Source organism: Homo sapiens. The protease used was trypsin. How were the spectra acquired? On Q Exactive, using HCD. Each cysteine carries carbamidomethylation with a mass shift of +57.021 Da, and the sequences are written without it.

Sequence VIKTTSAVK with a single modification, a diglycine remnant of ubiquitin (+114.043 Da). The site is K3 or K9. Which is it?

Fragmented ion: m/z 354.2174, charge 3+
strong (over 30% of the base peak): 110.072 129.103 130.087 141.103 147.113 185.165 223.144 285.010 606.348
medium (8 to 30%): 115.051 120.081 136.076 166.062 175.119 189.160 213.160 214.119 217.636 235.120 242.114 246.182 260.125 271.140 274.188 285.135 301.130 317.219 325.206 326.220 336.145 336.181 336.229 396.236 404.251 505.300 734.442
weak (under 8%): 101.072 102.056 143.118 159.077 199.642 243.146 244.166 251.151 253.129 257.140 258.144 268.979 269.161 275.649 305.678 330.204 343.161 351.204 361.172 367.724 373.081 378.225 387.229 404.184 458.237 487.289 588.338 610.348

The modification must be on K3, not on K9, to fit y1 at 147.113, y4 at 404.251 and y6 at 606.348. Modified at K3: VIK(+114.04)TTSAVK.

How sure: almost certain
Fragment matches:
- y1-H2O, 129.103
- y1-NH3, 130.087
- y1, 147.113
- a2, 185.165
- b2, 213.160
- internal TSA-H2O, 242.114
- y2, 246.182
- internal SAV, 258.144
- internal TSA, 260.125
- y3, 317.219
- internal TTSA, 361.172
- y4-NH3, 387.229
- y4, 404.251
- y5-H2O, 487.289
- y5, 505.300
- y6-H2O, 588.338
- y6, 606.348